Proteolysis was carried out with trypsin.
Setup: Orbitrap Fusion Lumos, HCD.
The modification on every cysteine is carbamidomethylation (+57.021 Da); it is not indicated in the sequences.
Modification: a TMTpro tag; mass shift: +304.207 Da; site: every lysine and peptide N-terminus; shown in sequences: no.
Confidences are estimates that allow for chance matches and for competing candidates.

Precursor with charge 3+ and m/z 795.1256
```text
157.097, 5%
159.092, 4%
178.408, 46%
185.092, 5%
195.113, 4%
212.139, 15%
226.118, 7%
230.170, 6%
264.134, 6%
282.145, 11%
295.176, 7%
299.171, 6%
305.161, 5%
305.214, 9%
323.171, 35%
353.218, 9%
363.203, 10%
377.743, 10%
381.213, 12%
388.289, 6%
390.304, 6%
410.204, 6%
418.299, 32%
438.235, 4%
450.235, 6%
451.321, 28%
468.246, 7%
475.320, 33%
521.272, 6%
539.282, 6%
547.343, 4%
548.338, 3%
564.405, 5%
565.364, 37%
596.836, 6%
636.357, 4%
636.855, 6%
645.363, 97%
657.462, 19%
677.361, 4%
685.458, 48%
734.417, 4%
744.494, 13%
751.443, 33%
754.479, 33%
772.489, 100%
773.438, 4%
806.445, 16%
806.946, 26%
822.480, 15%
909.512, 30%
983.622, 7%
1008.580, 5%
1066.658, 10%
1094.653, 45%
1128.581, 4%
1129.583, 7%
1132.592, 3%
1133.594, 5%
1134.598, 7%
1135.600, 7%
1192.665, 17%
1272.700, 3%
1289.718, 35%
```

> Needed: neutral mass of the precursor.
2382.355 Da, i.e. (m/z − 1.00728) × 3.

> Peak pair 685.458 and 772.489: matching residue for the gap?
The difference is 87.031, which corresponds to serine (S), residue mass 87.032.

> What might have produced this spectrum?
LGPISPPQPPSVSAWNK
P(correct): 99%
Also possible: n/a

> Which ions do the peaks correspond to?
157.097,int. SP-CO
159.092,Imm-W
185.092,int. SP
195.113,int. PP
226.118,int. PQ
264.134,int. SPP-H2O
282.145,int. SPP
305.214,intact tag
323.171,int. PPQ
381.213,int. PPSV
390.304,a1
410.204,int. SPPQ
418.299,b1
451.321,y1
468.246,int. PPSVS
475.320,b2
539.282,int. PPSVSA
548.338,y2-NH3
565.364,y2
596.836,y8²⁺
636.357,y9-H2O²⁺
636.855,y9-NH3²⁺
645.363,y9²⁺
657.462,a4
685.458,b4
734.417,y3-NH3
744.494,a5
751.443,y3
754.479,b5-H2O
772.489,b5
806.445,y12²⁺
806.946,y12²⁺ isotope
822.480,y4
909.512,y5
1008.580,y6
1066.658,a8
1094.653,b8
1192.665,y8
1272.700,y9-NH3
1289.718,y9

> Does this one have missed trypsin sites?
None were missed.

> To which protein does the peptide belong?
Protein PRRC2C (PRRC2C, Q9Y520), residues 2009 to 2025.